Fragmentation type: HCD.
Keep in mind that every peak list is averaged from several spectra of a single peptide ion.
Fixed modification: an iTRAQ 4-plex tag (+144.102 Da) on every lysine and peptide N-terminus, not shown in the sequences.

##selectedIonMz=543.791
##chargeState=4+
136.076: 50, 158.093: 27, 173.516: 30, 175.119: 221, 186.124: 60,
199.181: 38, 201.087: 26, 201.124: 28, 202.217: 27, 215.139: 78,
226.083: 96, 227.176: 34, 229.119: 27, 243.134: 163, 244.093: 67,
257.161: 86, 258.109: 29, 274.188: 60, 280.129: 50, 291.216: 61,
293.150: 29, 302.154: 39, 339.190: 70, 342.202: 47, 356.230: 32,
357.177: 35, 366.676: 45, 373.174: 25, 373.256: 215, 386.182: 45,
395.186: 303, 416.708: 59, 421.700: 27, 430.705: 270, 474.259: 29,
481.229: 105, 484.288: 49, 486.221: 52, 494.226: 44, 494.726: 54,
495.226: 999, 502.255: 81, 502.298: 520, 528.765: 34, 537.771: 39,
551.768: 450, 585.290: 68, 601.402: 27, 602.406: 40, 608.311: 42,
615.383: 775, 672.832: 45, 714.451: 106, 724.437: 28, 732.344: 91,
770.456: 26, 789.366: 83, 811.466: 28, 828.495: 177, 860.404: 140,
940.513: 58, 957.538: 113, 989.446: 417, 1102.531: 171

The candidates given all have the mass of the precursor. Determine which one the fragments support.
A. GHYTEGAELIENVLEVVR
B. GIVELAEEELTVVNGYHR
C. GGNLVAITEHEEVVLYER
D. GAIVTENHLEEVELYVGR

Which one? A, GHYTEGAELIENVLEVVR. Matched b and y ions by option: 23 for A, 1 for B, 2 for C and 1 for D.

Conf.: 99%
Fragment matches: y1 = 175.119, y2 = 274.188, y3 = 373.256, y4 = 502.298, y5 = 615.383, y6 = 714.451, y7 = 828.495, y8 = 957.538, b2 = 339.190, b3 = 502.255, b4^2 = 302.154, b5 = 732.344, b5^2 = 366.676, b6 = 789.366, b6^2 = 395.186, b7 = 860.404, b7^2 = 430.705, b8 = 989.446, b8^2 = 495.226, b9 = 1102.531, b9^2 = 551.768, b10^2 = 608.311, b11^2 = 672.832, y1-17 = 158.093, y2-17 = 257.161, y3-17 = 356.230, y4-18 = 484.288, y7-17 = 811.466, y8-17 = 940.513, b4-18 = 585.290, b4-18^2 = 293.150, b6-18^2 = 386.182, b7-18^2 = 421.700, b8-18^2 = 486.221, a3 = 474.259, internal LI-28 = 199.181, internal AE = 201.087, internal EV-28 = 201.124, internal EL-28 = 215.139, internal EN-18 = 226.083, internal LI = 227.176, internal EV = 229.119, internal EL = 243.134, internal EN = 244.093, internal EGA = 258.109, internal VLE = 342.202, internal IEN = 357.177, Imm-Y = 136.076